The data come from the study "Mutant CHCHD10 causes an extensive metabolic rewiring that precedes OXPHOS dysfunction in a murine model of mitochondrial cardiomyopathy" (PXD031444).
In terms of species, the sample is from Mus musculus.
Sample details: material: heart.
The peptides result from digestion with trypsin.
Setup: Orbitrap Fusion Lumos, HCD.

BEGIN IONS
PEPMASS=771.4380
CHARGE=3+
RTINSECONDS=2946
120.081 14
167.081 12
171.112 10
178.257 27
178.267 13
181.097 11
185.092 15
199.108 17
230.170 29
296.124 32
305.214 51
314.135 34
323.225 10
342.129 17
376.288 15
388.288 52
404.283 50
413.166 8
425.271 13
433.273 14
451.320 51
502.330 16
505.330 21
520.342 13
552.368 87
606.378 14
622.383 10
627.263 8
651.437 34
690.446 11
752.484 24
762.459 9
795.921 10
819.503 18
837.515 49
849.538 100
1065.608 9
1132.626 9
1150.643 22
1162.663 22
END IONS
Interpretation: FGLSK(+304.21)PSEPSEPTVTK(+304.21)
Probability correct: 0.99
Mods: a TMTpro tag on K5 and a TMTpro tag on K16
Elemental formula: C92[13C]14H172N20[15N]4O32
Calculated monoisotopic mass: 2311.2921 Da
Identified fragments:
y1 +K(+304.21)	451.320
y2 +T	552.368
y3 +V	651.437
y4 +T	752.484
y5 +P	849.538
y5^2	425.271
y7 +SE	1065.608
y8 +P	1162.663
b5	837.515
b8 +PSE	1150.643
b5-H2O	819.503
b8-H2O	1132.626
PS-H2O internal	167.081
GL internal	171.112
PT-H2O internal	181.097
PS internal	185.092
PT internal	199.108
PSE-H2O internal	296.124
PSE internal	314.135
SK(+304.21)-H2O internal	502.330
SK(+304.21) internal	520.342
PSEPSE internal	627.263
GLSK(+304.21) internal	690.446
immonium F	120.081
tag ion	305.214